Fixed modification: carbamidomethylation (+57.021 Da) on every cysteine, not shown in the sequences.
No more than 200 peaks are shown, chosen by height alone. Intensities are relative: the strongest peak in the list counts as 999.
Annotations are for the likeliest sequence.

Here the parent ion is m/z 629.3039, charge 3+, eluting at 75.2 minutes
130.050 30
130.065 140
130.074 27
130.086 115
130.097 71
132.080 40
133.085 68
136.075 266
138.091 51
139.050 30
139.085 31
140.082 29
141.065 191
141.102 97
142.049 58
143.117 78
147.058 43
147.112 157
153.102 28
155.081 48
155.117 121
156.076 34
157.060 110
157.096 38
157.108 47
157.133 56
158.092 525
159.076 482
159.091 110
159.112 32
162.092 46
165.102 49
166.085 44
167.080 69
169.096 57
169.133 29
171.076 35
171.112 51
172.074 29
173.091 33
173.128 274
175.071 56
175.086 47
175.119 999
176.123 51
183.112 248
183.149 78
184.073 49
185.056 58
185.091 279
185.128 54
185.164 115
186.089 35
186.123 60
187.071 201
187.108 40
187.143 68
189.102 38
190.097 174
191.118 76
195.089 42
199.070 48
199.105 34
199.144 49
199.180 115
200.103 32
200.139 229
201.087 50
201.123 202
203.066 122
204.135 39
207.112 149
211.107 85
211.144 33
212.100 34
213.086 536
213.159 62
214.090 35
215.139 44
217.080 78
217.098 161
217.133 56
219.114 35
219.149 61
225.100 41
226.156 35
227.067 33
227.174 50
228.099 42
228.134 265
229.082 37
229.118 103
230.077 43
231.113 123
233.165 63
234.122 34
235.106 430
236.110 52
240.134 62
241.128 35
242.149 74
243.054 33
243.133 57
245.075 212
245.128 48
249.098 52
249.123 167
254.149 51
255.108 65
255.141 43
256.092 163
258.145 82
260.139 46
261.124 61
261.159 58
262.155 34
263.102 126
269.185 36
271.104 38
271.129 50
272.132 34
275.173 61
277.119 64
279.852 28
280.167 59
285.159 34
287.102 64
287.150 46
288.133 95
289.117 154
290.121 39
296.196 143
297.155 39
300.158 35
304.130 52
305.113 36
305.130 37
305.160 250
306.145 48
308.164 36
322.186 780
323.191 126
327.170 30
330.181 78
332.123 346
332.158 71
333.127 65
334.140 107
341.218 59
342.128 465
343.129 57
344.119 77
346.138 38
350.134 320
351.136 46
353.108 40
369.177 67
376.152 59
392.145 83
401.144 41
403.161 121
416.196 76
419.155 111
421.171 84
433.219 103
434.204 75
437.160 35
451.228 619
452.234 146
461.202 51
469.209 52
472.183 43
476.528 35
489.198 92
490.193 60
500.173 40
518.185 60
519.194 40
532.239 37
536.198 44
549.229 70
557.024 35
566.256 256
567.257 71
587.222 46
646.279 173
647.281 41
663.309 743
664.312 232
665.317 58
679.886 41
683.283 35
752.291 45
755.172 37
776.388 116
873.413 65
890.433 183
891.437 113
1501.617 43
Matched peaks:
175.119	y1 +R
322.186	y2 +F
451.228	y3 +E
566.256	y4 +D
663.309	y5 +P
332.158	y5 2+
776.388	y6 +L
890.433	y7 +N
187.071	b2 +N[Deamidated]A
334.140	b3 +F
421.171	b4 +S
536.198	b5 +D
157.108	y1-H2O
158.092	y1-NH3
305.160	y2-NH3
433.219	y3-H2O
434.204	y3-NH3
549.229	y4-NH3
646.279	y5-NH3
873.413	y7-NH3
403.161	b4-H2O
518.185	b5-H2O
752.291	b7-H2O
159.076	a2
306.145	a3
332.123	int. FSD-H2O
341.218	int. LLN
342.128	int. PDE
350.134	int. FSD
392.145	int. DEF
489.198	int. PDEF
176.123	y1 M+1
323.191	y2 M+1
333.127	int. FSD-H2O M+1
343.129	int. PDE M+1
351.136	int. FSD M+1
452.234	y3 M+1
567.257	y4 M+1
647.281	y5-NH3 M+1
664.312	y5 M+1
665.317	y5 M+2
891.437	y7 M+1
Hits: {"N[Deamidated]AFSDFSLLNLPDEFR": "confident, 98%"}
Theoretical neutral mass: 1884.8894 Da | Matched intensity: 42% | Bond coverage: 11 of 15 | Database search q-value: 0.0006 | Neutral mass: 1884.890 Da | Residues the ladder does not order: N1-A2, F6-L9

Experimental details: Proteins were subjected to digestion with trypsin. Fragmentation type: HCD.